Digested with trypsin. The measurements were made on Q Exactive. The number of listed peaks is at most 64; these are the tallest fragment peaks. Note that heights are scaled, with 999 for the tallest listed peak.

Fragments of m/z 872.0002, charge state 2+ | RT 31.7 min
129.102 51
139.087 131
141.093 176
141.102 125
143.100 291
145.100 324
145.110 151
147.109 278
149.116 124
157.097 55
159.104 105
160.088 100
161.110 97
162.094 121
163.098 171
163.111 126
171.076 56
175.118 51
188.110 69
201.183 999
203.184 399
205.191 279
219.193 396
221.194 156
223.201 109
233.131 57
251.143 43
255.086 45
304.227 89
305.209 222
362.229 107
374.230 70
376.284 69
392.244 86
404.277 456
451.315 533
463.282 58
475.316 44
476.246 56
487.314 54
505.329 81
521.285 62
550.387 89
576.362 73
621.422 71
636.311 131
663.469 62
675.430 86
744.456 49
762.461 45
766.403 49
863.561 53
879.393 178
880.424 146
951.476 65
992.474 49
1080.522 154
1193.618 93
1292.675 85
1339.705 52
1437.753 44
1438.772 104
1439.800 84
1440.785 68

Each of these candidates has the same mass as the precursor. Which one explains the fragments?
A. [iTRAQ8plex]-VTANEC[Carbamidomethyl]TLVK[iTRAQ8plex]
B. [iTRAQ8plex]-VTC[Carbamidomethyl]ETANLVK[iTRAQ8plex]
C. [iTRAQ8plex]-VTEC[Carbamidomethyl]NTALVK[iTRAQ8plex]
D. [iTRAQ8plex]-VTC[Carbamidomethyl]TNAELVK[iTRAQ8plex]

D fits best. Per candidate, the matched b and y ions number 10 for A, 9 for B, 9 for C and 12 for D.

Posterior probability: 99%
Peak annotations:
| m/z | ion |
|---|---|
| 451.315 | y1 |
| 550.387 | y2 |
| 663.469 | y3 |
| 863.561 | y5 |
| 1339.705 | y9 |
| 404.277 | b1 |
| 505.329 | b2 |
| 766.403 | b4 |
| 951.476 | b6 |
| 1080.522 | b7 |
| 1193.618 | b8 |
| 1292.675 | b9 |
| 487.314 | b2-H2O |
| 376.284 | a1 |
| 305.209 | whole tag |